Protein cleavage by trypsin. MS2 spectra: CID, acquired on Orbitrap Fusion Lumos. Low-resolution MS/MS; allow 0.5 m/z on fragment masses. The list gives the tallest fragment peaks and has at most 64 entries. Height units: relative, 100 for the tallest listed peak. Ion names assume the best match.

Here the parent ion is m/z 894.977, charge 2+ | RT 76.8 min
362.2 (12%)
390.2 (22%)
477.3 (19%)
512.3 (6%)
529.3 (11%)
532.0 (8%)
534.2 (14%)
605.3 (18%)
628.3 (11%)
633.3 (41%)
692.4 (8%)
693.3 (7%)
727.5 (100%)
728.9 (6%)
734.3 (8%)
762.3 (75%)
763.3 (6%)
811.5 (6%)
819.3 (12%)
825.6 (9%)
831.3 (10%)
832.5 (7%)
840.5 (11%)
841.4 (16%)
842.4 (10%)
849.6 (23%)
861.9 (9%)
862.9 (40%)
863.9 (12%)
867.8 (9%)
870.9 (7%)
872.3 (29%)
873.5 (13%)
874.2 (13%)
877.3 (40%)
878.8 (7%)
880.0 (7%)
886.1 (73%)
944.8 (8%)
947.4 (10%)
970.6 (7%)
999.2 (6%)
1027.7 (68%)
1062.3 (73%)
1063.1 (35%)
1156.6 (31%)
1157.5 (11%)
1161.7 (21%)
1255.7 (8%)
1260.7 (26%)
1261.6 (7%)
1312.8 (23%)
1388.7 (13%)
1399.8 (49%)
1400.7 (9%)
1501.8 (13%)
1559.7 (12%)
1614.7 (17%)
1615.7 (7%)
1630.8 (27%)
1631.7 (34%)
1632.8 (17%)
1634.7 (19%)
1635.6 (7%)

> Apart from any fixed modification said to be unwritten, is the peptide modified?
Affirmative: a TMT 6/10/11-plex tag on the N-terminus and carbamidomethylation on C1.

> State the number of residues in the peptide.
It contains 14 residues.

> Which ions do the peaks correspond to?
529.3: y_4, 727.5: y_6, 970.6: y_8, 1027.7: y_9, 1156.6: y_10, 1255.7: y_11, 1312.8: y_12, 1399.8: y_13, 390.2: b_1, 477.3: b_2, 534.2: b_3, 633.3: b_4, 762.3: b_5, 819.3: b_6, 947.4: b_7, 1260.7: b_10, 1388.7: b_11, 1501.8: b_12, 1614.7: b_13, 512.3: y_4-NH3, 825.6: y_7-NH3, 362.2: a_1, 605.3: a_4, 734.3: a_5, 628.3: y_5 or y_11++, 886.1: precursor-H2O++, 763.3: b_5 isotope, 1157.5: y_10 isotope, 1261.6: b_10 isotope, 1400.7: y_13 isotope, 1615.7: b_13 isotope

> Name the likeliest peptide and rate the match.
[TMT6plex]-C[Carbamidomethyl]SGVEGQDVVQLLR (0.99)

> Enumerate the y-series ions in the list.
y4, y6, y8, y9, y10, y11, y12 and y13.

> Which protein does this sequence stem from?
Hexokinase-3 (HK3, P52790), residues 190 to 203.